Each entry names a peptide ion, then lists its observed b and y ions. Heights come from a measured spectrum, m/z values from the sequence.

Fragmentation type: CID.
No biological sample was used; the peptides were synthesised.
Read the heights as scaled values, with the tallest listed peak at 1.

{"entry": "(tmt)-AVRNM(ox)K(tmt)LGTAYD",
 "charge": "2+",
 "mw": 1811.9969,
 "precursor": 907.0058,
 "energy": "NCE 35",
 "peak_mz": [301.2073, 400.2757, 556.3768, 572.2995, 587.8602, 644.4022, 670.4198, 672.9130, 707.3715, 723.4368, 756.9057, 758.9553, 817.4552, 840.4870, 996.5563],
 "ab": [0.04, 0.03, 0.02, 0.04, 0.04, 0.06, 0.02, 0.04, 0.01, 0.09, 0.02, 0.12, 1.00, 0.36, 0.02],
 "label": ["b1", "b2", "b3", "y8 2+", "b6 2+", "b7 2+", "b4", "b8 2+", "y10 2+", "b9 2+", "y11 2+", "b10 2+", "b5", "b11 2+", "y7"]}

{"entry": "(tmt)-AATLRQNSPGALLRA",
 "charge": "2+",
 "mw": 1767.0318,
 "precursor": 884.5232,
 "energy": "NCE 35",
 "peak_mz": [301.2073, 372.2444, 472.3242, 473.2921, 513.7881, 543.3613, 586.3762, 591.8387, 600.3828, 613.3462, 648.3807, 648.8647, 697.4355, 698.9046, 705.4067, 734.4232, 742.4773, 761.9488, 784.4676, 839.9993, 898.5105, 984.5788, 1026.5691, 1071.6108, 1182.6702, 1295.7543, 1296.7222, 1409.8063, 1522.8903],
 "ab": [0.07, 0.07, 0.02, 0.06, 0.02, 0.02, 0.06, 0.04, 0.02, 0.04, 0.06, 0.11, 0.22, 0.17, 0.15, 0.06, 0.09, 0.22, 0.22, 1.00, 0.04, 0.06, 0.11, 0.07, 0.02, 0.09, 0.02, 0.02, 0.06],
 "label": ["b1", "b2", "y4", "b3", "y10 2+", "y5", "b4", "y11 2+", "y6", "b10 2+", "y12 2+", "b11 2+", "y7", "y13 2+", "b12 2+", "y14 2+", "b5", "b13 2+", "y8", "b14 2+", "y9", "b7", "y10", "b8", "y11", "y12", "b11", "b12", "b13"]}

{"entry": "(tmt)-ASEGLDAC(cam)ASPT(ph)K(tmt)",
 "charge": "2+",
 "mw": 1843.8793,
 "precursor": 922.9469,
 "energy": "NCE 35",
 "peak_mz": [301.2073, 376.2757, 388.2393, 486.7248, 517.2819, 522.2433, 557.2897, 574.3034, 579.7568, 636.2988, 654.3425, 664.8096, 687.3875, 729.3309, 741.3745, 772.8469, 802.4144, 812.4117, 972.4423, 1033.4822, 1043.4794, 1104.5193, 1158.5063, 1191.5513, 1271.5905, 1288.6041, 1328.6119, 1469.6180, 1544.6865],
 "ab": [0.08, 0.93, 0.06, 0.02, 0.18, 0.03, 0.06, 0.07, 0.03, 0.18, 0.18, 0.07, 0.12, 0.02, 0.09, 0.03, 1.00, 0.15, 0.05, 0.09, 0.26, 0.28, 0.08, 0.53, 0.02, 0.05, 0.06, 0.11, 0.05],
 "label": ["b1", "y1", "b2", "y6 2+", "b3", "y7 2+", "y2", "b4", "y8 2+", "y9 2+", "y3", "y10 2+", "b5", "y11 2+", "y4", "y12 2+", "b6", "y5", "y6", "b8", "y7", "b9", "y8", "b10", "y9", "b11", "y10", "b12", "y12"]}

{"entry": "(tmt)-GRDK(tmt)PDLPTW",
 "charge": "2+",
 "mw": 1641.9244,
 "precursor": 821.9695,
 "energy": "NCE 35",
 "peak_mz": [306.1448, 403.1976, 443.2928, 506.8188, 516.2817, 543.3133, 558.3197, 564.3323, 620.8743, 669.4007, 719.9246, 728.3614, 915.5776, 1085.6193, 1127.6573, 1200.6462, 1240.7413],
 "ab": [0.01, 0.03, 0.02, 0.02, 0.09, 0.01, 0.24, 1.00, 0.12, 0.03, 0.09, 0.09, 0.03, 0.21, 0.19, 0.01, 0.05],
 "label": ["y2", "y3", "b2", "b5 2+", "y4", "y7 2+", "b3", "b6 2+", "b7 2+", "b8 2+", "b9 2+", "y6", "b4", "y7", "b6", "y8", "b7"]}

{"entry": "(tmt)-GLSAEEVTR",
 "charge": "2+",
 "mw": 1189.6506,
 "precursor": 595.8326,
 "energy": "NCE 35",
 "peak_mz": [175.1190, 276.1666, 287.1917, 375.2350, 400.2757, 487.3078, 504.2776, 558.3448, 633.3203, 687.3875, 704.3574, 791.3893, 816.4301, 904.4734, 915.4985, 1016.5461],
 "ab": [0.10, 0.04, 0.13, 0.41, 0.16, 0.16, 0.53, 0.20, 0.05, 0.71, 0.09, 0.27, 1.00, 0.09, 0.43, 0.28],
 "label": ["y1", "y2", "b1", "y3", "b2", "b3", "y4", "b4", "y5", "b5", "y6", "y7", "b6", "y8", "b7", "b8"]}

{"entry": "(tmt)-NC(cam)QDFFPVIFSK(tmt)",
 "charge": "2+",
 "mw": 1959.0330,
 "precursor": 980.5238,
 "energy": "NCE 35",
 "peak_mz": [344.2131, 376.2757, 463.3078, 504.2438, 610.3762, 632.3024, 723.4603, 747.3293, 822.5287, 894.3977, 919.5814, 1041.4662, 1066.6498, 1138.5189, 1213.7183, 1237.5873, 1328.7452, 1350.6714, 1456.8037, 1497.7397, 1584.7719, 1616.8345],
 "ab": [0.06, 0.10, 0.19, 0.06, 0.40, 0.09, 0.26, 1.00, 0.04, 0.43, 0.94, 0.74, 0.28, 0.05, 0.62, 0.23, 0.11, 0.23, 0.05, 0.11, 0.04, 0.05],
 "label": ["b1", "y1", "y2", "b2", "y3", "b3", "y4", "b4", "y5", "b5", "y6", "b6", "y7", "b7", "y8", "b8", "y9", "b9", "y10", "b10", "b11", "y11"]}

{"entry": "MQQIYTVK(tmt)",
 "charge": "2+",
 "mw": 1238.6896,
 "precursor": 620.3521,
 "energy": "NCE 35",
 "peak_mz": [260.1064, 370.2312, 376.2757, 388.1649, 426.7733, 475.3441, 490.8026, 501.2490, 554.8318, 576.3918, 664.3123, 739.4551, 765.3600, 852.5392, 864.4284, 980.5978],
 "ab": [0.12, 0.03, 1.00, 0.32, 0.01, 0.35, 0.17, 0.36, 0.08, 0.57, 0.24, 0.80, 0.14, 0.24, 0.29, 0.23],
 "label": ["b2", "y4 2+", "y1", "b3", "y5 2+", "y2", "y6 2+", "b4", "y7 2+", "y3", "b5", "y4", "b6", "y5", "b7", "y6"]}

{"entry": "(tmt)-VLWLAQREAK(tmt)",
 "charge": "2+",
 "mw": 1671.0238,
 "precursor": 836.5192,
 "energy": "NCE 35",
 "peak_mz": [329.2386, 376.2757, 442.3227, 447.3128, 522.8218, 548.8451, 576.3555, 613.3664, 615.8615, 628.4020, 648.8849, 672.4035, 732.4565, 741.4861, 812.5232, 860.5151, 931.5522, 940.5817, 1044.6364, 1096.6829, 1225.7255, 1230.7156, 1296.7626, 1343.7997],
 "ab": [0.68, 0.46, 0.83, 0.60, 0.06, 0.09, 0.30, 0.22, 0.19, 0.85, 0.25, 0.30, 0.26, 0.70, 0.41, 0.25, 0.77, 0.19, 0.79, 0.20, 0.58, 0.96, 0.41, 1.00],
 "label": ["b1", "y1", "b2", "y2", "y7 2+", "b7 2+", "y3", "b8 2+", "y8 2+", "b3", "b9 2+", "y9 2+", "y4", "b4", "b5", "y5", "y6", "b6", "y7", "b7", "b8", "y8", "b9", "y9"]}

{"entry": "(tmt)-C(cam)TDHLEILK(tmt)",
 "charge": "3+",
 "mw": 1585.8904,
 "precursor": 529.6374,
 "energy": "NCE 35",
 "peak_mz": [372.1708, 376.2757, 422.7889, 428.7129, 489.3598, 491.2485, 493.2342, 549.7762, 602.4438, 606.2755, 731.4865, 743.3344, 844.5705],
 "ab": [0.37, 0.34, 0.01, 0.25, 0.41, 0.05, 1.00, 0.45, 0.32, 0.21, 0.30, 0.17, 0.04],
 "label": ["b4 2+", "y1", "y5 2+", "b5 2+", "y2", "b2", "b6 2+", "b7 2+", "y3", "b3", "y4", "b4", "y5"]}